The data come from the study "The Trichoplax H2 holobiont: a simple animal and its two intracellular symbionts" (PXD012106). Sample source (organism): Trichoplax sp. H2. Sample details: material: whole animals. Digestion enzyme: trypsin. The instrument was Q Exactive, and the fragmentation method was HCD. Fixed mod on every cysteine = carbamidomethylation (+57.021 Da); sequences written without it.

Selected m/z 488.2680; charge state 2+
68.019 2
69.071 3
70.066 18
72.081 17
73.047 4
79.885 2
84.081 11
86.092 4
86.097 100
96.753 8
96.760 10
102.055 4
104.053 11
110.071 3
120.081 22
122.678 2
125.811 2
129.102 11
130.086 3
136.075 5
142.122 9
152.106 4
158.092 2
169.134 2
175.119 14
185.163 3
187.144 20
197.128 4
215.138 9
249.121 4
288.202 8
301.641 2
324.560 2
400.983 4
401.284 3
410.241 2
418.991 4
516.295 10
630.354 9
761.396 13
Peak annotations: imm. L/I at 86.10 | imm. M at 104.05 | y1-NH3 at 158.09 | y1 at 175.12 | a2 at 187.14 | b2-H2O at 197.13 | b2 at 215.14 | y2 at 288.20 | y3 at 401.28 | y5 at 630.35 | y6 at 761.40
Rank 1: LTMNDLLR
Estimated probability: 99%
Calculated monoisotopic mass: 974.5219 Da; Mass error: -0.5 ppm; Bonds covered: 5 of 7; Neutral mass: 974.521 Da; Order taken from the database: L1-T2, N4-D5